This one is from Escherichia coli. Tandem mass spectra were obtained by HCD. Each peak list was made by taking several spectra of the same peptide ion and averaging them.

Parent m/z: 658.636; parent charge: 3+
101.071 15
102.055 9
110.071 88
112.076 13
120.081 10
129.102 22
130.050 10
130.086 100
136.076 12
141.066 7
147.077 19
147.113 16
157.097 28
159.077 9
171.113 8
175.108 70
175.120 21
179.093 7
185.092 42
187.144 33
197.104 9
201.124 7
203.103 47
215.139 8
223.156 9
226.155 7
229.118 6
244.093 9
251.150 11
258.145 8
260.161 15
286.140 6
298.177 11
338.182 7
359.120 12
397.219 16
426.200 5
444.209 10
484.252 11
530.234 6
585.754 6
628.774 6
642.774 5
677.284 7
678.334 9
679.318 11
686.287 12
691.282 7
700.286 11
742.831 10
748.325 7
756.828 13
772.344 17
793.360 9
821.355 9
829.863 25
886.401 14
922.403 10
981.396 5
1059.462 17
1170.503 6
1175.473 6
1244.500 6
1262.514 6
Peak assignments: 147.077 = y1; 260.161 = y2; 397.219 = y3; 484.252 = y4; 678.334 = y6; 793.360 = y7; 922.403 = y8; 1059.462 = y9; 530.234 = y9(2+); 679.318 = y12(2+); 772.344 = y14(2+); 829.863 = y15(2+); 886.401 = y16(2+); 203.103 = b2; 130.050 = y1-NH3; 1170.503 = y10-NH3; 585.754 = y10-NH3(2+); 821.355 = y15-NH3(2+); 185.092 = b2-H2O; 298.177 = b3-H2O; 175.108 = a2; 171.113 = internal GL; 187.144 = internal TL-CO; 201.124 = internal LN(+0.98)-CO; 215.139 = internal TL; 223.156 = internal HI-CO; 229.118 = internal LN(+0.98); 244.093 = internal GEG; 251.150 = internal HI; 286.140 = internal LN(+0.98)G; 338.182 = internal SHI; 359.120 = internal N(+0.98)GEG; 101.071 = imm Q; 102.055 = imm E; 110.071 = imm H
Match: TTLN(+0.98)GEGLQHEDGHSHIQ (0.99)
PTMs: deamidation on N4
Formula: C81H124N26O32
Calculated mass: 1972.8875 Da
Share of listed intensity explained: 61%
Organism: Escherichia coli
Order not shown by the fragments: G5-E6, G7-Q9, G13-H14